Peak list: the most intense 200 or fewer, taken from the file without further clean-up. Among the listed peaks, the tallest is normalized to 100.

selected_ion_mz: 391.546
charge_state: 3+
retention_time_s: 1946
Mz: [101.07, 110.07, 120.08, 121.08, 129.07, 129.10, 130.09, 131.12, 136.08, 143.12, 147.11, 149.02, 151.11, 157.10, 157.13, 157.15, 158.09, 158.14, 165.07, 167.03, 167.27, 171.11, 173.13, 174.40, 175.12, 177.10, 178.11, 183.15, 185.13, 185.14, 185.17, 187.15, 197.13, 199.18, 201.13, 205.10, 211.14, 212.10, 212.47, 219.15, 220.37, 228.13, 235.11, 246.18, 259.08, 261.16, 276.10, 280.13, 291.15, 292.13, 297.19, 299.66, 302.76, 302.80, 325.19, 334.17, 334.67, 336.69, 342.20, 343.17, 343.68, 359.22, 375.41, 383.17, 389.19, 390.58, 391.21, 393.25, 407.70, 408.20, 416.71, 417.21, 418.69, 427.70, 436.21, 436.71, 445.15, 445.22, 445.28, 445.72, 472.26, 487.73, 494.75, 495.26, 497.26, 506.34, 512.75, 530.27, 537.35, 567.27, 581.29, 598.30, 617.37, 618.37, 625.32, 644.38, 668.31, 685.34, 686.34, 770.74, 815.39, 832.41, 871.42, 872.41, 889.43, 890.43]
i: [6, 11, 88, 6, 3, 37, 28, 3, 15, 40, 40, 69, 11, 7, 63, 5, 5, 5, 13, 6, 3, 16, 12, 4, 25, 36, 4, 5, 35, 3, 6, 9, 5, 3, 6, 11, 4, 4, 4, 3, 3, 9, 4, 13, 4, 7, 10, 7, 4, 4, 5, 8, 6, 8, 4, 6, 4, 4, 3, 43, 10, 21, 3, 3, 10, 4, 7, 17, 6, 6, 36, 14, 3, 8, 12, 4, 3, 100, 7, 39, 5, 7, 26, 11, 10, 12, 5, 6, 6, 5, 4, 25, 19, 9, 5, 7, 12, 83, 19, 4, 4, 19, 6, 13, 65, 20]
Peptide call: LAVGFSTH[Carbamidomethyl]QR - leaning, 75%; alternatively anything else - doubtful, 25%
What each peak is: immonium Q 101.07 | immonium H 110.07 | immonium F 120.08 | immonium F M+1 121.08 | internal VG-CO 129.10 | internal AV-CO 143.12 | internal VG 157.10 | a2 157.13 | y1-NH3 158.09 | a2 M+1 158.14 | internal AV 171.11 | y1 175.12 | internal GF-CO 177.10 | internal GF-CO M+1 178.11 | b2 185.13 | internal GF 205.10 | internal AVG 228.13 | internal FS 235.11 | y4^2 299.66 | y5-H2O^2 334.17 | y5^2 343.17 | y5^2 M+1 343.68 | y6-H2O^2 407.70 | y6^2 416.71 | y6^2 M+1 417.21 | y7-H2O^2 436.21 | y7-NH3^2 436.71 | y7^2 445.22 | y7^2 M+1 445.72 | y8^2 494.75 | y8^2 M+1 495.26 | y3 497.26 | y9^2 530.27 | y4-NH3 581.29 | y4 598.30 | y5-NH3 668.31 | y5 685.34 | y5 M+1 686.34 | y6-NH3 815.39 | y6 832.41 | y7-H2O 871.42 | y7-NH3 872.41 | y7 889.43 | y7 M+1 890.43

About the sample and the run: Organisms in this study: Mus musculus and Rattus norvegicus. Proteins were proteolysed with trypsin. The experiment used HCD for fragmentation.